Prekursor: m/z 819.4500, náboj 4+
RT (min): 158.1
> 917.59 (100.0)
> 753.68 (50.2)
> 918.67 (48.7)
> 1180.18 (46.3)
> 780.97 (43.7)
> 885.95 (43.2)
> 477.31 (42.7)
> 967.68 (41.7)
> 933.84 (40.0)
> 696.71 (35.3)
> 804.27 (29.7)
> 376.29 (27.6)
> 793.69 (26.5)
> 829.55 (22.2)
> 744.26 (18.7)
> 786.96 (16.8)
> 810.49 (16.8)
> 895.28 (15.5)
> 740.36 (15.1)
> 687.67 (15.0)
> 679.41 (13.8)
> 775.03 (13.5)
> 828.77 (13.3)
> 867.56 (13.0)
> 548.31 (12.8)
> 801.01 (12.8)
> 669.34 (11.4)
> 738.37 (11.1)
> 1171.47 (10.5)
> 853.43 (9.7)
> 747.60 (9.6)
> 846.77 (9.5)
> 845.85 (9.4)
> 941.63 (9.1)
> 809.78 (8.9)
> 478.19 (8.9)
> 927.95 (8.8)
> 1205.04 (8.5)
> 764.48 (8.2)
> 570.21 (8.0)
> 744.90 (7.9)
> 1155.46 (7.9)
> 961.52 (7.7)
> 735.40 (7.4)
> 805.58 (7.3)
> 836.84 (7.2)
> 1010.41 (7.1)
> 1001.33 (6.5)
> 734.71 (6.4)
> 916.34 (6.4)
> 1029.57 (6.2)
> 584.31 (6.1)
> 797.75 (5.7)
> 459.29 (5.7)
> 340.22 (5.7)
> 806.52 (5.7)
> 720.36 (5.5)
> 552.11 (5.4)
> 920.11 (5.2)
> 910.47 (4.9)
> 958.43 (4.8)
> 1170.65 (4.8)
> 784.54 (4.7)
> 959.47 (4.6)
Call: [TMT6plex]-VLAAYGLPGGQTEVALNPEQAVEW[Trp->Kynurenin]ATK[TMT6plex]
Est. probability: 0.90
Formula: C142[13C]8H238N34[15N]2O45
Calculated monoisotopic mass: 3273.7651 Da
Precursor error: +1.8 ppm
Share of listed intensity explained: 49%
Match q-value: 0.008
Protein's organism: Paratrimastix pyriformis
Measured neutral mass: 3273.771 Da
Peak labels: 917.59: b7+, 753.68: y11++, 918.67: b7+ M+1, 885.95: b16++ or y14-H2O++, 477.31: y2+, 696.71: y10++, 376.29: y1+, 793.69: b14++, 744.26: b13++, 895.28: y14++, 679.41: b12++, 867.56: y5+, 548.31: y3+, 738.37: y4+, 747.60: b5+, 845.85: y13++, 478.19: y2+ M+1, 1205.04: b22++, 584.31: b4+, 720.36: y4-H2O+, 1170.65: y20-H2O++, 784.54: b14-H2O++

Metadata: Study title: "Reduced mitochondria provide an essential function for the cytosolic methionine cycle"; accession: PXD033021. Source species: Paratrimastix pyriformis. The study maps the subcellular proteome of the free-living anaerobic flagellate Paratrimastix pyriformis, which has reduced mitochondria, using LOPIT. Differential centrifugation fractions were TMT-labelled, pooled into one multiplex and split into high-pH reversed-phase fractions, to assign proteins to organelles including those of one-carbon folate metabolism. Sample conditions: material: cells; tmt channels: differential centrifugation subcellular fractions (LOPIT). The digestion used trypsin. Note that the data were acquired on Orbitrap Fusion with CID fragmentation. Fragments were measured at unit resolution, so match them within 0.5 m/z.